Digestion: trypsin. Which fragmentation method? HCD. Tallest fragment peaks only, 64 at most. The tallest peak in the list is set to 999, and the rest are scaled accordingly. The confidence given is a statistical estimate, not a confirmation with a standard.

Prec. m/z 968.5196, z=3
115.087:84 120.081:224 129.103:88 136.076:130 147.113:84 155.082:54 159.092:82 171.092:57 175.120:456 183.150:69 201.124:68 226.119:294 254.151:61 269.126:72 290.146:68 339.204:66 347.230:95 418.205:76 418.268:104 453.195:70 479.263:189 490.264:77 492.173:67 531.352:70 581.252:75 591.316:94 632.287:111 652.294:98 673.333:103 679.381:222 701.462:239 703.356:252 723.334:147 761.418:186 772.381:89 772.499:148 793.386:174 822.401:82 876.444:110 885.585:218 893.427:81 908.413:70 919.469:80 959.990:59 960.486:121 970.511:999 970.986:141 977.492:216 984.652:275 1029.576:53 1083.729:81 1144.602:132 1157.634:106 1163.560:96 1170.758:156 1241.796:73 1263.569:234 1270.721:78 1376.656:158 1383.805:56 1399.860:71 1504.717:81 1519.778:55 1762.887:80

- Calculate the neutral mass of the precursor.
  2902.537 Da; that is (m/z − 1.00728) times 3.

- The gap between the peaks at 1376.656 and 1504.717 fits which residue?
  The spacing of 128.061 matches glutamine (Q), whose residue mass is 128.059.

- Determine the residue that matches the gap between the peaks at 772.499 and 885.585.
  The step is 113.086; leucine or isoleucine (L/I) has residue mass 113.084 and matches it.

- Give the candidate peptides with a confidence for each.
    YGTTHLVFNDDIQGTASVVLAGLIASLK [almost certain, 99%]

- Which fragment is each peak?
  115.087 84 ?
120.081 224 immonium F
129.103 88 y1-H2O
136.076 130 immonium Y
147.113 84 y1
155.082 54 ?
159.092 82 ?
171.092 57 ?
175.120 456 ?
183.150 69 ?
201.124 68 y4-NH3^2
226.119 294 ?
254.151 61 ?
269.126 72 ?
290.146 68 ?
339.204 66 ?
347.230 95 y3
418.205 76 ?
418.268 104 y4
453.195 70 ?
479.263 189 ?
490.264 77 ?
492.173 67 internal-FNDD
531.352 70 y5
581.252 75 ?
591.316 94 ?
632.287 111 b11^2
652.294 98 ?
673.333 103 b6
679.381 222 ?
701.462 239 y7
703.356 252 ?
723.334 147 ?
761.418 186 ?
772.381 89 ?
772.499 148 y8
793.386 174 ?
822.401 82 ?
876.444 110 ?
885.585 218 y9
893.427 81 ?
908.413 70 ?
919.469 80 b8
959.990 59 ?
960.486 121 ?
970.511 999 ?
970.986 141 ?
977.492 216 ?
984.652 275 y10
1029.576 53 ?
1083.729 81 y11
1144.602 132 ?
1157.634 106 ?
1163.560 96 ?
1170.758 156 y12
1241.796 73 y13
1263.569 234 b11
1270.721 78 ?
1376.656 158 b12
1383.805 56 ?
1399.860 71 y15
1504.717 81 b13
1519.778 55 ?
1762.887 80 ?

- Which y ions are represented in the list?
  y1, y3, y4, y5, y7, y8, y9, y10, y11, y12, y13 and y15.

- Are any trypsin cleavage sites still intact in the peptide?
  No missed sites.

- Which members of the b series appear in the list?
  b6, b8, b11, b12 and b13.